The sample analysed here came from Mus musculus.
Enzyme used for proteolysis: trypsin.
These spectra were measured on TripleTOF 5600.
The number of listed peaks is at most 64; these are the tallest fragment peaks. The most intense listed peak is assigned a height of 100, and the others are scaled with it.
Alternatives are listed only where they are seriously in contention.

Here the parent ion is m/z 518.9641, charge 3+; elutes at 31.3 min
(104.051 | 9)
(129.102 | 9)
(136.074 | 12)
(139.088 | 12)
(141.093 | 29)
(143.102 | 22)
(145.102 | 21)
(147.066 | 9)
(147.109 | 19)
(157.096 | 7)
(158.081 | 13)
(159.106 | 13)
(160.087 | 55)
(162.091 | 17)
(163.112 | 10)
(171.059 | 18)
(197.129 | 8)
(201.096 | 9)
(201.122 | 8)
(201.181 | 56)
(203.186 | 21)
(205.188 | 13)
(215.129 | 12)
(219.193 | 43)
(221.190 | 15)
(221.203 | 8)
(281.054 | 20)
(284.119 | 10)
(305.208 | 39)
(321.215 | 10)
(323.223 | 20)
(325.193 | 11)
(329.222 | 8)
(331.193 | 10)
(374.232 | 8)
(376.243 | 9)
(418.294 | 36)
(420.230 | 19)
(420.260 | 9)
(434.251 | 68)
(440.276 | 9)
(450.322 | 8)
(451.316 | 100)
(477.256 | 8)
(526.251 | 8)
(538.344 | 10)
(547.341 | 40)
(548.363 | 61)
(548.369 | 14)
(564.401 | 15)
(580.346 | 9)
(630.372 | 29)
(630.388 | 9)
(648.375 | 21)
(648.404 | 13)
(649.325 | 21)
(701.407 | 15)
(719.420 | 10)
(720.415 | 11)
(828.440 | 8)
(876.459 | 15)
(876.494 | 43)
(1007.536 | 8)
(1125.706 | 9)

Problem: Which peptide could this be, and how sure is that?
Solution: [iTRAQ8plex]-ELTLDMPK[iTRAQ8plex]
Probability: 0.90

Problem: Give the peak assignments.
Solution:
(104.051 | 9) M immonium
(129.102 | 9) n/a
(136.074 | 12) n/a
(139.088 | 12) n/a
(141.093 | 29) n/a
(143.102 | 22) n/a
(145.102 | 21) n/a
(147.066 | 9) n/a
(147.109 | 19) n/a
(157.096 | 7) n/a
(158.081 | 13) n/a
(159.106 | 13) n/a
(160.087 | 55) n/a
(162.091 | 17) n/a
(163.112 | 10) n/a
(171.059 | 18) n/a
(197.129 | 8) n/a
(201.096 | 9) n/a
(201.122 | 8) n/a
(201.181 | 56) n/a
(203.186 | 21) n/a
(205.188 | 13) n/a
(215.129 | 12) n/a
(219.193 | 43) n/a
(221.190 | 15) n/a
(221.203 | 8) n/a
(281.054 | 20) n/a
(284.119 | 10) n/a
(305.208 | 39) n/a
(321.215 | 10) n/a
(323.223 | 20) n/a
(325.193 | 11) n/a
(329.222 | 8) n/a
(331.193 | 10) n/a
(374.232 | 8) n/a
(376.243 | 9) n/a
(418.294 | 36) n/a
(420.230 | 19) n/a
(420.260 | 9) n/a
(434.251 | 68) b1
(440.276 | 9) n/a
(450.322 | 8) n/a
(451.316 | 100) y1
(477.256 | 8) n/a
(526.251 | 8) n/a
(538.344 | 10) n/a
(547.341 | 40) b2
(548.363 | 61) n/a
(548.369 | 14) y2
(564.401 | 15) n/a
(580.346 | 9) n/a
(630.372 | 29) b3-H2O
(630.388 | 9) n/a
(648.375 | 21) b3
(648.404 | 13) n/a
(649.325 | 21) n/a
(701.407 | 15) n/a
(719.420 | 10) n/a
(720.415 | 11) n/a
(828.440 | 8) n/a
(876.459 | 15) n/a
(876.494 | 43) b5
(1007.536 | 8) b6
(1125.706 | 9) n/a

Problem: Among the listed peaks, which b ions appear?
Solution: b1, b2, b3, b5 and b6.